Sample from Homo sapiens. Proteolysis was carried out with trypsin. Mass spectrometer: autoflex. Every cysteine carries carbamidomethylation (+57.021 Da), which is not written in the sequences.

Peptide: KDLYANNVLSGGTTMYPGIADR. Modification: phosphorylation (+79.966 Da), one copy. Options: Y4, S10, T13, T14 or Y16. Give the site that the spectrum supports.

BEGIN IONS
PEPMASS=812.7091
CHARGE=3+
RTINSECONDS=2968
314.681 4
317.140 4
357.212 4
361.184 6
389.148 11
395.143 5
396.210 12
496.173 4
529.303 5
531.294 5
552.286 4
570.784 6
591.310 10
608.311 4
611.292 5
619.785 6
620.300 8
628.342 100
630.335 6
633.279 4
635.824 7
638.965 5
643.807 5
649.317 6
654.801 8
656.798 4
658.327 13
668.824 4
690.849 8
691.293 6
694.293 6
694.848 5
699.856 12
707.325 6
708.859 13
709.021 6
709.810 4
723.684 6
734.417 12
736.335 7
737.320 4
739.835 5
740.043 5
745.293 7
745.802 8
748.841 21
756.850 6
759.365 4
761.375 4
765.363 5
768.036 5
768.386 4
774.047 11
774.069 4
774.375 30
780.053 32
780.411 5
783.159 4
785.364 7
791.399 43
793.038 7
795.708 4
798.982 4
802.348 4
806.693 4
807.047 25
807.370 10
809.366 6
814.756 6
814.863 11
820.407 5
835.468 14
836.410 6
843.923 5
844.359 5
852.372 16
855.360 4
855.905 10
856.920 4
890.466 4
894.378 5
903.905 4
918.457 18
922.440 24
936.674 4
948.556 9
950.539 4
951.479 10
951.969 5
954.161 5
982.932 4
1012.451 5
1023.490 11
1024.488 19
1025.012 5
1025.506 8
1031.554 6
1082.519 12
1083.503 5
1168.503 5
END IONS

S10 bears the modification, and the peptide is KDLYANNVLS(+79.97)GGTTMYPGIADR. y12++ at 619.785 and b12++ at 656.798 can be matched with the modification on S10, but not with it on T13. y12++ at 619.785, b13++ at 707.325 and y9 at 1023.490 can be matched with the modification on S10, but not with it on T14. The assignment to S10 agrees with b5 at 591.310, y15++ at 809.366 and b8 at 918.457, while the assignment to Y4 does not.

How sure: 95%
Fragment annotation: 361.18: y3, 531.29: y5, 628.34: y6, 314.68: y6++, 791.40: y7, 396.21: y7++, 922.44: y8, 1023.49: y9, 619.79: y12++, 809.37: y15++, 357.21: b3, 591.31: b5, 918.46: b8, 1031.55: b9, 656.80: b12++, 707.33: b13++, 774.38: y7-NH3, 611.29: y12-NH3++, 694.29: y13-H2O++, 658.33: b13-H3PO4++, 708.86: b14-H3PO4++, 748.84: b14-H2O++, 814.86: b15-NH3++, 855.91: b16-H3PO4++, 1025.01: b20-H3PO4++, 1082.52: b21-H3PO4++, 890.47: a8, 780.05: precursor-H3PO4+++, 807.05: precursor-NH3+++, 1025.51: b20-H3PO4++ iso1